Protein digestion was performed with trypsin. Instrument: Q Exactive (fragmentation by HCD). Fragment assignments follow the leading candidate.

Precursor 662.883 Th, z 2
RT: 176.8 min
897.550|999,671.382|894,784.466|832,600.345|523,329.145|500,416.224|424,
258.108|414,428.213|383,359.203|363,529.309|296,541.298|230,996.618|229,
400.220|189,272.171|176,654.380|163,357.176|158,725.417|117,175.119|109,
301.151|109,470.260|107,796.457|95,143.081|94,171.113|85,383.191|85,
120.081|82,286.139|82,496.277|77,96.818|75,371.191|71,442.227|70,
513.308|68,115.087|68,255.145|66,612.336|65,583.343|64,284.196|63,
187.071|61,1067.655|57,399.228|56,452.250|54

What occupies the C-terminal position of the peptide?
Arginine [R].

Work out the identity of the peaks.
115.087: a2 | 143.081: b2 | 171.113: internal AV | 175.119: y1 | 187.071: internal AD | 255.145: y2-NH3 | 258.108: b3 | 272.171: y2 | 284.196: internal AVL | 286.139: internal DAV | 301.151: a4 | 329.145: b4 | 357.176: internal ADAV | 359.203: y3 | 400.220: a5 | 416.224: y4 | 428.213: b5 | 529.309: y5 | 541.298: b6 | 600.345: y6 | 654.380: b7 | 671.382: y7 | 725.417: b8 | 784.466: y8 | 796.457: b9 | 897.550: y9 | 996.618: y10 | 1067.655: y11

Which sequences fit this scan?
AADAVLLAAIGSPR (99%)

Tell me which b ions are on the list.
b2, b3, b4, b5, b6, b7, b8 and b9.